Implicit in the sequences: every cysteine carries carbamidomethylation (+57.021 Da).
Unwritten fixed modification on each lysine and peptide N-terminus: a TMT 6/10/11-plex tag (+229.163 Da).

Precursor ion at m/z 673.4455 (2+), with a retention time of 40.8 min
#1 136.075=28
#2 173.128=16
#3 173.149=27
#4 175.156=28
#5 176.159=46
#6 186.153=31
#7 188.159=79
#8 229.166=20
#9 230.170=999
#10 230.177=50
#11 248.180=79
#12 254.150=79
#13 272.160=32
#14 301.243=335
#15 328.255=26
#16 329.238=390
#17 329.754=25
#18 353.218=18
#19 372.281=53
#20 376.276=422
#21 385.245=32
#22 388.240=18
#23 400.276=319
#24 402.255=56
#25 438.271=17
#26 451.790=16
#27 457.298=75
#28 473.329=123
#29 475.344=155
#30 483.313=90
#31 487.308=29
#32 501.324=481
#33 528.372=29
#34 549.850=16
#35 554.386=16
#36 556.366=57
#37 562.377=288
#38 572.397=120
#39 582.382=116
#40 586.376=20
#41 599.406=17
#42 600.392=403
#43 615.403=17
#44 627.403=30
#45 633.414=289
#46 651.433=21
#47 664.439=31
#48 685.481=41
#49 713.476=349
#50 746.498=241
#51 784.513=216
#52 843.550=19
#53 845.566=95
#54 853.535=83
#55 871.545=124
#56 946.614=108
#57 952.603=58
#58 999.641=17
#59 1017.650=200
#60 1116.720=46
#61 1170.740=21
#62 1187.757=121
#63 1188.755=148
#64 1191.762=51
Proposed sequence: VATVLASVK
Confidence in the match: very strong
Formula: C56[13C]8H114N12[15N]2O16
Precursor error: +1.3 ppm
Explained intensity: 83%
Bonds covered: 8 of 8
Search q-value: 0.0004
Protein: Caskin-1 (Caskin1, Q8VHK2)
Location: 1041-1049
Organism: Rattus norvegicus
Precursor neutral mass: 1344.876 Da
Peak assignments:
  376.28 y1
  475.34 y2
  562.38 y3
  633.41 y4
  746.50 y5
  845.57 y6
  946.61 y7
  1017.65 y8
  329.24 b1
  400.28 b2
  501.32 b3
  600.39 b4
  713.48 b5
  784.51 b6
  871.55 b7
  615.40 y4-H2O
  999.64 y8-H2O
  483.31 b3-H2O
  582.38 b4-H2O
  853.54 b7-H2O
  952.60 b8-H2O
  301.24 a1
  372.28 a2
  473.33 a3
  572.40 a4
  685.48 a5
  843.55 a7
  664.44 p-H2O 2+
  254.15 int. ATV-H2O
  272.16 int. ATV
  385.25 int. ATVL
  230.17 tag ion

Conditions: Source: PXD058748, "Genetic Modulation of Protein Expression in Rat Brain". Sample: Rattus norvegicus. Conditions of this sample: material: whole brain. Digestion: trypsin. Mass spectrometer: Orbitrap Fusion. Fragmentation method: HCD.